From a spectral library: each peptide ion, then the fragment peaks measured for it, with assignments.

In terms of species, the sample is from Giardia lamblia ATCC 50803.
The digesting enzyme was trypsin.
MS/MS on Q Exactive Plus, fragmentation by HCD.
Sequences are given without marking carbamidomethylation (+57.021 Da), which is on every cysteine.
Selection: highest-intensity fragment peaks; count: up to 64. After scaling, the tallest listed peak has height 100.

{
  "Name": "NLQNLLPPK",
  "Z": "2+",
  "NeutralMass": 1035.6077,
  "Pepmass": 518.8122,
  "MZ": [72.081,74.061,84.045,84.081,86.097,87.056,88.040,101.071,102.055,104.053,110.072,120.081,129.102,130.087,133.043,136.076,143.118,147.113,155.118,157.134,167.056,173.092,173.128,175.119,183.113,184.071,185.165,195.041,197.092,199.180,200.139,201.123,212.066,213.159,214.119,215.138,218.150,228.134,229.094,233.165,244.165,249.123,271.115,276.134,288.203,299.062,331.234,341.218,342.107,356.192,359.134,374.213,417.249,489.241,531.350,590.291,660.394,675.329,807.460,809.484,822.399,838.386,932.559,936.441],
  "i": [48,9,16,17,100,15,25,19,8,6,9,42,22,10,5,21,5,20,4,3,4,3,19,16,5,10,5,4,3,7,21,11,9,4,7,3,12,4,12,7,8,3,7,3,5,13,7,37,4,3,3,6,3,6,9,5,9,3,9,5,8,7,3,4],
  "ion": ["","","Imm-Q-NH3","Imm-K-NH3","Imm-L/I","a1","","Imm-Q","","","","","y1-H2O","y1-NH3","","","","y1","","","","","","","","","","","","","a2","","","","","","","b2","","","y2","","","","","","","y3","","b3","","","","","","","","","","y7","","","",""]
}
P(correct): 98%

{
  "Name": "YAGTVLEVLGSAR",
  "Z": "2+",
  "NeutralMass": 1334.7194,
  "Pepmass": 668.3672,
  "MZ": [99.056,110.072,117.066,120.081,129.102,136.076,145.061,147.113,159.077,173.128,175.119,185.165,199.180,201.123,207.113,212.103,212.138,213.159,217.136,230.113,235.107,235.141,240.134,243.133,244.165,246.155,258.144,263.139,283.176,289.153,292.129,300.154,311.171,329.182,333.188,342.203,347.171,348.154,365.182,375.166,390.209,393.177,424.258,429.213,446.239,447.224,464.251,474.235,486.265,492.243,503.293,542.307,587.324,602.362,707.310,713.397,716.361,731.404,844.488,943.558,1044.606,1083.619,1101.627,1172.666],
  "i": [5,4,6,9,4,78,5,4,5,6,9,4,3,8,59,6,3,4,3,4,43,3,13,4,13,3,5,6,5,3,14,3,12,6,7,5,3,6,5,29,40,11,4,5,10,4,8,13,3,4,34,4,4,38,3,4,3,60,100,40,9,5,44,9],
  "ion": ["","","GS-CO internal","","","Imm-Y","GS internal","","GT internal","TV-CO internal","y1","VL-CO internal","","TV internal","a2","AGT-H2O internal","","VL internal","","AGT internal","b2","","GTV-H2O internal","LE internal","","y2","GTV internal","","","","b3","","","AGTV internal","y3","VLE internal","","","a4","b4-H2O","y4","b4","","","","","a5","b5-H2O","y5-NH3","b5","y5","y11-H2O^2","b6-H2O","y6","","y7-H2O","b7-H2O","y7","y8","y9","y10","y11-H2O","y11","y12"]
}
P(correct): 99%

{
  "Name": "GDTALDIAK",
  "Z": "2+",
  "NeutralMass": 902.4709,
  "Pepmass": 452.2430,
  "MZ": [70.066,72.081,74.061,84.045,84.081,86.097,88.040,101.071,102.055,104.053,110.072,120.081,127.050,129.066,129.102,130.087,133.043,136.076,145.060,145.097,147.113,155.082,159.076,169.134,173.056,173.092,173.128,175.119,183.149,185.165,187.144,195.076,197.128,201.124,211.144,213.087,213.160,215.139,218.150,229.117,255.108,256.092,274.102,299.134,300.154,307.143,331.233,357.213,401.710,414.726,439.212,443.237,446.261,477.251,559.346,592.275,630.383,688.359,690.343,705.357,731.429,789.414,802.417,803.419],
  "i": [59,67,24,32,13,100,5,9,11,4,4,9,12,4,25,10,6,7,7,12,18,6,5,8,9,8,17,9,23,18,9,6,13,8,8,5,7,6,12,4,5,6,4,6,5,9,9,4,35,6,11,6,9,7,20,16,14,9,8,12,7,4,6,6],
  "ion": ["","","Imm-T","","Imm-K-NH3","Imm-L/I","Imm-D","","","","","","","","y1-H2O","y1-NH3","","","a2","","y1","","","","b2","","","","","","","","","y2-NH3","","","","","y2","","","b3-H2O","b3","","ALD internal","","y3","y7-H2O^2","","y8-H2O^2","","precursor-H2O^2","y4","","y5","","y6","","","","y7","","",""]
}
P(correct): 99%

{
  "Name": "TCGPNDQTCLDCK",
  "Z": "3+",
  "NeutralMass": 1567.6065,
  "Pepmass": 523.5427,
  "MZ": [110.072,115.087,119.082,120.081,129.066,129.102,130.086,131.118,133.043,136.076,141.066,143.118,147.113,157.133,159.077,175.119,185.165,187.072,187.144,196.144,197.129,200.139,201.124,212.103,214.154,218.150,219.113,228.134,246.128,260.197,262.085,274.123,307.143,319.107,367.105,369.668,378.180,384.141,412.129,415.170,422.171,423.684,429.155,435.236,468.212,475.234,513.778,535.256,550.262,562.278,572.160,602.352,635.264,695.283,718.379,731.392,749.309,775.388,796.332,803.413,804.405,860.440,935.421,975.458],
  "i": [33,12,38,12,16,61,41,22,29,32,23,20,82,14,22,32,22,29,13,13,22,27,13,44,18,24,24,13,20,21,24,17,68,12,20,12,17,14,35,42,26,26,22,57,12,100,24,25,12,30,34,15,35,33,14,22,12,66,23,25,14,28,19,13],
  "ion": ["","","","","","y1-H2O","y1-NH3","","Imm-C(cam)","","","","y1","","","","","","","","","","","","","","","","","","b2","","y2","b3","","","","","","","y3","","","","","","","y4","","","","","","y5","","","","","y6","","","","",""]
}
P(correct): 99%

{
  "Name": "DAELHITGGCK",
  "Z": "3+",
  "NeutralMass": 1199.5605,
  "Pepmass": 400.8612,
  "MZ": [84.045,84.081,86.092,86.097,88.040,99.056,101.108,102.055,110.072,113.071,114.055,120.081,129.102,130.086,133.043,136.076,141.066,142.050,143.117,147.113,155.081,159.076,166.062,169.061,173.092,175.119,183.112,185.164,187.071,197.128,200.139,201.087,215.139,223.155,234.123,251.150,307.143,316.113,329.171,334.185,362.183,364.165,364.234,365.850,377.686,380.193,386.692,418.220,421.186,443.235,447.273,451.229,475.266,490.237,493.276,498.750,507.757,522.234,531.220,540.260,543.275,571.318,635.318,772.377],
  "i": [7,16,2,43,28,10,2,10,41,3,2,5,21,11,6,3,18,4,2,14,3,100,5,7,5,4,3,2,27,3,4,4,13,12,5,25,7,2,2,3,17,5,3,5,4,16,52,3,30,19,3,2,5,2,3,24,8,44,3,2,4,2,34,8],
  "ion": ["Imm-E-H2O","Imm-K-NH3","","Imm-L/I","a1","","Imm-K","Imm-E","Imm-H","","","","y1-H2O","y1-NH3","Imm-C(cam)","","","","","y1","","a2","","b2-H2O","AE-CO internal","","","","b2","IT-H2O internal","","AE internal","IT internal","LH-CO internal","","LH internal","y2","b3","","","ELH-H2O internal","y3","LHI internal","","y7-H2O^2","ELH internal","y7^2","","y4","y8^2","","AELH internal","","","ELHI internal","y9-H2O^2","y9^2","y5","","","y10^2","","y6","y7"]
}
P(correct): 99%